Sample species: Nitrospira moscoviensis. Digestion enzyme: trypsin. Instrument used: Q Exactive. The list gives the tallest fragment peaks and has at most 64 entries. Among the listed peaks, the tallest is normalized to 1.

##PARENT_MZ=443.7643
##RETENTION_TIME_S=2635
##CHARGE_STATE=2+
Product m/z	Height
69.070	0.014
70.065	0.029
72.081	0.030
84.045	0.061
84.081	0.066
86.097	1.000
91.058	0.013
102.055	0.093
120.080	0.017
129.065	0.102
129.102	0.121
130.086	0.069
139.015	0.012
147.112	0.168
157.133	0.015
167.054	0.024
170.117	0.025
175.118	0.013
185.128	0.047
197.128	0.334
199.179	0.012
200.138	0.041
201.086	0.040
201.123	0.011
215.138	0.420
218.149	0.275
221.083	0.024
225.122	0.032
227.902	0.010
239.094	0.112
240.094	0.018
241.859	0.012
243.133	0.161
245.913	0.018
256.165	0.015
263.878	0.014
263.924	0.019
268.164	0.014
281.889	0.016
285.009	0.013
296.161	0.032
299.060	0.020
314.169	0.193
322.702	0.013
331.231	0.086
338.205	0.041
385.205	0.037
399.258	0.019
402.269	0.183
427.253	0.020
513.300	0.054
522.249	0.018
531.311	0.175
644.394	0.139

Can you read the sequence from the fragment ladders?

Neutral precursor mass: 885.514 Da, from m/z 443.7643 at charge 2+.

y ladder (C-terminus first), start = water + proton (19.018):
y1 147.112: +128.094 = K
y2 218.149: +71.037 = A
y3 331.231: +113.082 = L/I
y4 402.269: +71.038 = A
y5 531.311: +129.042 = E
y6 644.394: +113.083 = L/I
Taking the last y ion from MH+ leaves 242.13 = a gap consistent with E + L/I, or K + N

Together the steps give <242.13>LEALAK, with each open stretch written as its mass. L is written for L/I.

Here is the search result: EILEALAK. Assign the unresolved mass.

242.13 = EI (calculated 242.127)
Whole peptide: calculated 885.517 Da, measured 885.514.

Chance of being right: 0.99
Annotation: 147.112 y1, 218.149 y2, 331.231 y3, 402.269 y4, 531.311 y5, 644.394 y6, 322.702 y6++, 243.133 b2, 129.102 y1-H2O, 130.086 y1-NH3, 200.138 y2-H2O, 201.123 y2-NH3, 513.300 y5-H2O, 225.122 b2-H2O, 338.205 b3-H2O, 102.055 a1, 215.138 a2, 157.133 int AL-CO, 185.128 int AL, 201.086 int EA, 256.165 int ALA, 296.161 int LEA-H2O, 314.169 int LEA, 385.205 int EALA, 427.253 int ILEA, 84.045 imm. E-H2O, 84.081 imm. K-NH3, 86.097 imm. L/I